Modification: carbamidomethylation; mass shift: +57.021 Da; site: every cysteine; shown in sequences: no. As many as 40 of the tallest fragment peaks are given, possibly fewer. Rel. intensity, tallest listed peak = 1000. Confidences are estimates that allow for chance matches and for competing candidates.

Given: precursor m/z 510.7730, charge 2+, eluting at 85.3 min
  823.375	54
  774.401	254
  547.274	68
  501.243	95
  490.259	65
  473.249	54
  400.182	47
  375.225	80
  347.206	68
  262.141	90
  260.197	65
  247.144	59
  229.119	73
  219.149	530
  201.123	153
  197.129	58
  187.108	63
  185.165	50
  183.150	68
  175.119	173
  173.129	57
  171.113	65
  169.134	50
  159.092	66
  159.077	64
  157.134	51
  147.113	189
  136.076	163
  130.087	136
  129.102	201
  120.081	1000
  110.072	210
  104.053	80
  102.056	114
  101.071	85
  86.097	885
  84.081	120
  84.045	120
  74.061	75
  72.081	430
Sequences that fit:
- TP(ox)ANFVLDK (prob. 0.60)
- other (prob. 0.40)
Peaks accounted for: 72.081 (Imm-V), 74.061 (a1), 84.081 (Imm-K-NH3), 86.097 (Imm-L/I), 120.081 (Imm-F), 129.102 (y1-H2O), 130.087 (y1-NH3), 147.113 (y1), 187.108 (a2), 201.123 (internal LD-CO), 219.149 (internal FV-CO), 229.119 (internal LD), 247.144 (internal FV), 262.141 (y2), 375.225 (y3), 400.182 (b4)

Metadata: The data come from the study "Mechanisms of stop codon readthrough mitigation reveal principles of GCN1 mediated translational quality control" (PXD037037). The study's record names Caenorhabditis elegans and Homo sapiens. Protein cleavage by trypsin. Instrument: Q Exactive HF; fragmentation: HCD.